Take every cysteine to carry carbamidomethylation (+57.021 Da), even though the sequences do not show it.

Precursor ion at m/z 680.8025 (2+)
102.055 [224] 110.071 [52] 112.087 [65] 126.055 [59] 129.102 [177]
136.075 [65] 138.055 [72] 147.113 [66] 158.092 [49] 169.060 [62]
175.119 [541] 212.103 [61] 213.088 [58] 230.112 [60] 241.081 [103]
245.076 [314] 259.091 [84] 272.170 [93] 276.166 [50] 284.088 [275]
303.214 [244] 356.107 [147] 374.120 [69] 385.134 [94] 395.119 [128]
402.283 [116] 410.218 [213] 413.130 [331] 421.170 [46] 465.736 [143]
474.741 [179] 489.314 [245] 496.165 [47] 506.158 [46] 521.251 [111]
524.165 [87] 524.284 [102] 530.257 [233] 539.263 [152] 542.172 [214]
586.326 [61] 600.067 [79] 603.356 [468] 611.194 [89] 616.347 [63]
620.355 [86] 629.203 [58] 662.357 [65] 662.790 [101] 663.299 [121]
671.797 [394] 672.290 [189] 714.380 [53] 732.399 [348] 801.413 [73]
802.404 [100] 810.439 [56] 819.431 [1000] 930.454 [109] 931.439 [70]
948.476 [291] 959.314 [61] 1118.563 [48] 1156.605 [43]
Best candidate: [-17.0265]-QGDEESENSVKR, confident
Modifications: cyclisation to pyroglutamate on the N-terminus; Elemental formula: C53H85N17O25; Error: +0.1 ppm; Cleavages seen: 10 of 11; Taxon: Mus musculus
Peak assignments:
102.055 [224](Imm-E) 110.071 [52](n/a) 112.087 [65](Imm-R-NH3) 126.055 [59](n/a) 129.102 [177](n/a)
136.075 [65](n/a) 138.055 [72](n/a) 147.113 [66](n/a) 158.092 [49](y1-NH3) 169.060 [62](b2)
175.119 [541](y1) 212.103 [61](n/a) 213.088 [58](n/a) 230.112 [60](n/a) 241.081 [103](int EE-H2O)
245.076 [314](int DE) 259.091 [84](int EE) 272.170 [93](n/a) 276.166 [50](n/a) 284.088 [275](b3)
303.214 [244](y2) 356.107 [147](int DEE-H2O) 374.120 [69](int DEE) 385.134 [94](a4) 395.119 [128](b4-H2O)
402.283 [116](y3) 410.218 [213](y7^2+) 413.130 [331](b4) 421.170 [46](n/a) 465.736 [143](y8-H2O^2+)
474.741 [179](y8^2+) 489.314 [245](y4) 496.165 [47](n/a) 506.158 [46](n/a) 521.251 [111](n/a)
524.165 [87](b5-H2O) 524.284 [102](n/a) 530.257 [233](y9-H2O^2+) 539.263 [152](y9^2+) 542.172 [214](b5)
586.326 [61](y5-NH3) 600.067 [79](n/a) 603.356 [468](y5) 611.194 [89](b6-H2O) 616.347 [63](n/a)
620.355 [86](n/a) 629.203 [58](b6) 662.357 [65](n/a) 662.790 [101](n/a) 663.299 [121](n/a)
671.797 [394](p-H2O^2+) 672.290 [189](p-NH3^2+) 714.380 [53](n/a) 732.399 [348](y6) 801.413 [73](y7-H2O)
802.404 [100](y7-NH3) 810.439 [56](n/a) 819.431 [1000](y7) 930.454 [109](n/a) 931.439 [70](y8-NH3)
948.476 [291](y8) 959.314 [61](b9) 1118.563 [48](n/a) 1156.605 [43](n/a)

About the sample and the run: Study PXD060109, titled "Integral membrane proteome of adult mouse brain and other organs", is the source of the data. The sample is from Mus musculus. Experimental condition: genotype: wild type; material: forebrain; extract: integral membrane fraction (carbonate-extracted); time: adult. Digest: trypsin.